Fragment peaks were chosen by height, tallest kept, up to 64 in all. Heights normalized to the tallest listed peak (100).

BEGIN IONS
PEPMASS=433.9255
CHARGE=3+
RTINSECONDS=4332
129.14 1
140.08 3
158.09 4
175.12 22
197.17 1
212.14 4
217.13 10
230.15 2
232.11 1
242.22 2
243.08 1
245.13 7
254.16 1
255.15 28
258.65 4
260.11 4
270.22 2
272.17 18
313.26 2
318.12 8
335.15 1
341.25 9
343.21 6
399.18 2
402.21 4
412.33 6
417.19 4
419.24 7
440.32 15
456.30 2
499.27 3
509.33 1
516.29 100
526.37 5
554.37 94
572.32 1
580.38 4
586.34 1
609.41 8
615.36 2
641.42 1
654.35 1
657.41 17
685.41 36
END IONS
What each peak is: y1 +R 175.12, y2 +P 272.17, y3 +F 419.24, y4 +P 516.29, y4++ 258.65, y5 +V 615.36, y10++ 572.32, b2 +K[Dimethyl]L 270.22, b3 +A 341.25, b4 +V 440.32, b5 +N 554.37, b6 +M 685.41, b6++ 343.21, y1-NH3 158.09, y2-H2O 254.16, y2-NH3 255.15, y3-NH3 402.21, y4-NH3 499.27, a1 129.14, a2 242.22, a3 313.26, a4 412.33, a5 526.37, a6 657.41, internal PF-CO 217.13, internal PF 245.13
What it could be:
1. K[Dimethyl]LAVNMVPFPR [0.80]

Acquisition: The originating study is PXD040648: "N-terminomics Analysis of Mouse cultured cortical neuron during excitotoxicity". organism=Mus musculus. Sample details: strain: C57BL/6; material: primary cortical neurons (embryonic, 7 days in vitro); medium: neurobasal medium with B27; extract: N-terminal peptide enrichment (TAILS); fraction: fraction 1. Enzyme: trypsin. Spectra were recorded on LTQ Orbitrap using HCD fragmentation.